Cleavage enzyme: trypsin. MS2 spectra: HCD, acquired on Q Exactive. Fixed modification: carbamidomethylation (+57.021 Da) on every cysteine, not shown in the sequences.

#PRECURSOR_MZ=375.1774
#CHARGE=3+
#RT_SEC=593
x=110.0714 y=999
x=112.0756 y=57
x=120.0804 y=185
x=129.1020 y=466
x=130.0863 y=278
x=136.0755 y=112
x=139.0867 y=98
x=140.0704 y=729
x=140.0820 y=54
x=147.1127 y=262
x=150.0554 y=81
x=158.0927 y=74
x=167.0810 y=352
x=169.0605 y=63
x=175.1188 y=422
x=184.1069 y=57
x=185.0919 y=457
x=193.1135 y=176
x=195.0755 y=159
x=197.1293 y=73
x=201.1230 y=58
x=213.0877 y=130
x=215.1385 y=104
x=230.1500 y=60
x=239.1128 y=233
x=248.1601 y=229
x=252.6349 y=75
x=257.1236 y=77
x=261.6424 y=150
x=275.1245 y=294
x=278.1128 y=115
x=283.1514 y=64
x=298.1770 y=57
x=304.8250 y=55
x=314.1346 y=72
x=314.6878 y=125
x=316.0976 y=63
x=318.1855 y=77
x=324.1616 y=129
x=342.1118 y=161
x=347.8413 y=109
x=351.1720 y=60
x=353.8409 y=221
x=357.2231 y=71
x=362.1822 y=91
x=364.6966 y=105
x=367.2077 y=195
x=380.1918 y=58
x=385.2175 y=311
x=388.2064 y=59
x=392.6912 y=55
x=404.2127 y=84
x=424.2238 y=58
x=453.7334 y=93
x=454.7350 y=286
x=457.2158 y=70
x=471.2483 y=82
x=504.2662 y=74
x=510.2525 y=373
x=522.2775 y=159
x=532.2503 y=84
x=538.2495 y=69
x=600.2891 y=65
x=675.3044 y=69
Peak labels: 147.1127 -> y1, 248.1601 -> y2, 385.2175 -> y3, 193.1135 -> y3^2, 522.2775 -> y4, 261.6424 -> y4^2, 318.1855 -> y5^2, 213.0877 -> b2, 129.1020 -> y1-H2O, 130.0863 -> y1-NH3, 230.1500 -> y2-H2O, 367.2077 -> y3-H2O, 184.1069 -> y3-H2O^2, 504.2662 -> y4-H2O, 252.6349 -> y4-H2O^2, 195.0755 -> b2-H2O, 342.1118 -> b3-H2O, 538.2495 -> b5-CH4SO, 675.3044 -> b6-CH4SO, 185.0919 -> a2, 362.1822 -> internal EIH-H2O, 380.1918 -> internal EIH, 388.2064 -> internal IHH, 110.0714 -> Imm-H
Sequence: (pyro)-QTM(ox)EIHHTK, 0.99
Mods: cyclisation to pyroglutamate on the N-terminus and oxidation on M3
Molecular formula: C47H74N14O16S
Theoretical neutral mass: 1122.5128 Da
Matched intensity: 46%